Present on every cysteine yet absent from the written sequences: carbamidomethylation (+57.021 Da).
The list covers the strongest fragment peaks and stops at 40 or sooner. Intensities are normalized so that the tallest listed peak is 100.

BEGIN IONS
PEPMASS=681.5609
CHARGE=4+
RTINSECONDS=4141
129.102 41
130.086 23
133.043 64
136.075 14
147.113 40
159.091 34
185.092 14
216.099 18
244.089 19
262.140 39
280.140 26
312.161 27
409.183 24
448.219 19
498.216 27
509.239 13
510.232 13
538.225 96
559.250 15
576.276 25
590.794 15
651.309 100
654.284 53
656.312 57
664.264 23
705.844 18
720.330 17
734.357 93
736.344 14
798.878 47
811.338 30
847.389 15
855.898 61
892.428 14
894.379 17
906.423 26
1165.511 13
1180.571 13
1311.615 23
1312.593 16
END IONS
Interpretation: AAHEEICTTNEGVMYRIGDQWDK
Probability correct: 99%
Modifications: only the fixed ones; Error: +1.1 ppm; Share of listed intensity explained: 82%; Bonds covered: 16 of 22; Protein match: Fibronectin (FN1, P02751); Protein positions: 464-486; Organism: Homo sapiens; Observed mass: 2722.214 Da; Order taken from the database: A1-H3, Y15-D19
Labelled peaks: [(651.31, "b6"), (538.23, "b5"), (734.36, "y12 2+"), (133.04, "Imm-C(cam)"), (855.90, "y14 2+"), (656.31, "y10 2+"), (798.88, "y13 2+"), (129.10, "y1-H2O"), (147.11, "y1"), (262.14, "y2"), (159.09, "Imm-W"), (811.34, "b7"), (498.22, "b9-H2O 2+"), (906.42, "y15 2+"), (280.14, "b3"), (576.28, "y4"), (409.18, "b4"), (130.09, "y1-NH3"), (1311.62, "y10"), (448.22, "y3"), (216.10, "y3-NH3 2+"), (705.84, "y11 2+"), (894.38, "b8-H2O"), (559.25, "y4-NH3"), (590.79, "y9 2+"), (847.39, "y14-NH3 2+"), (136.08, "Imm-Y"), (1180.57, "y9"), (510.23, "a5")]

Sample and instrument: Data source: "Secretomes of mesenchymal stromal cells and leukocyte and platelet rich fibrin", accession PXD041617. The sample derives from Homo sapiens. The sample: material: L-PRF conditioned medium; extract: conditioned medium, 3 kDa ultrafiltration. The digestion used trypsin. MS2 spectra: HCD, acquired on LTQ Orbitrap Elite.